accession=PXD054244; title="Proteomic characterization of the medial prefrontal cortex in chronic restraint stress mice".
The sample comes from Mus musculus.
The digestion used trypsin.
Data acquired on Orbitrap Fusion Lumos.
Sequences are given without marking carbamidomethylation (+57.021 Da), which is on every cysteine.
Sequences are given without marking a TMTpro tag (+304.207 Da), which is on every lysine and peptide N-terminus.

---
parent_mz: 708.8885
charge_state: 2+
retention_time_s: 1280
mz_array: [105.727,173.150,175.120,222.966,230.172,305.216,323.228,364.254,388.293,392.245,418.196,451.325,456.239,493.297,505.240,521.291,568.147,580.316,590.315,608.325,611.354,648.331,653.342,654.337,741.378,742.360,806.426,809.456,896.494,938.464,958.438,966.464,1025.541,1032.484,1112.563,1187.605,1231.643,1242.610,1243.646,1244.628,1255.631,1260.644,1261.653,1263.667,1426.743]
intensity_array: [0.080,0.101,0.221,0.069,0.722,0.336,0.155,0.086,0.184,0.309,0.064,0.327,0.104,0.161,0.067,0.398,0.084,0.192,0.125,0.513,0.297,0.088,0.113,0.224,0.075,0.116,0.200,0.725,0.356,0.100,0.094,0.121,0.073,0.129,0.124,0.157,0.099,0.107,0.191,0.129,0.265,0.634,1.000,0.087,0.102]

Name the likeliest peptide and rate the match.
1) SESPTCK 95%

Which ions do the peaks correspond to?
{"305.216": "tag ion", "364.254": "a1", "392.245": "b1", "451.325": "y1", "493.297": "a2", "521.291": "b2", "590.315": "b3-H2O", "608.325": "b3", "611.354": "y2", "806.426": "b5", "809.456": "y4", "896.494": "y5", "938.464": "a6", "966.464": "b6", "1025.541": "y6"}

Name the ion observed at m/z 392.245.
The m/z 392.245 peak is b1, meaning the first residue (S), charge 1+.